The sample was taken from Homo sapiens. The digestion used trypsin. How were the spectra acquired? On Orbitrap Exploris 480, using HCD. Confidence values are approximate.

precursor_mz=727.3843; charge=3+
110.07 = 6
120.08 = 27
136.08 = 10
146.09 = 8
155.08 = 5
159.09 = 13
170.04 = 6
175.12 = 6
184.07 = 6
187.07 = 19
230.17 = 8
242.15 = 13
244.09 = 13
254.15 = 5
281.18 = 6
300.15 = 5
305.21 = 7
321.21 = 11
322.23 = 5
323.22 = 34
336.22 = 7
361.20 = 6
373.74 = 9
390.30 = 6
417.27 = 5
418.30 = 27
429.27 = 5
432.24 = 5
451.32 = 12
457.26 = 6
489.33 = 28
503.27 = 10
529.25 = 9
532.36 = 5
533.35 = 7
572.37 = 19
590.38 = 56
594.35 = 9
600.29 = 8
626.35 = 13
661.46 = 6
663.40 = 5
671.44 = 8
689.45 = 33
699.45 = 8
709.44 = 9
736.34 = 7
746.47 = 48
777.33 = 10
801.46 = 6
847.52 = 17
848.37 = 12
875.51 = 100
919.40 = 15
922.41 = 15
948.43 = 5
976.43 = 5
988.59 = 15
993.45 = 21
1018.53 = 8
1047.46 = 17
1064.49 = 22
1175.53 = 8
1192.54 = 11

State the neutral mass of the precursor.
The value is 2179.131 Da, the product of (m/z − 1.00728) and 3.

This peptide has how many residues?
17 residues long.

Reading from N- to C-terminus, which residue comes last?
Glutamine [Q].

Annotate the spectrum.
y6 736.34, y7 922.41, y8 993.45, y9 1064.49, y10 1192.54, b1 418.30, b2 489.33, b3 590.38, b4 689.45, b5 746.47, b6 875.51, b7 988.59, y2-H2O 244.09, y8-NH3 976.43, y9-NH3 1047.46, y10-NH3 1175.53, b3-H2O 572.37, b4-H2O 671.44, a1 390.30, a4 661.46, a6 847.52, int GE 187.07, int LQ 242.15, int GEL 300.15, imm. F 120.08, imm. W 159.09, intact tag 305.21

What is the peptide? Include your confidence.
[TMTpro]-LATVGELQAAWRNGFDQ, 99%

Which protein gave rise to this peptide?
Versican core protein (VCAN, P13611), residues 277 to 293.

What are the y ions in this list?
y6, y7, y8, y9 and y10.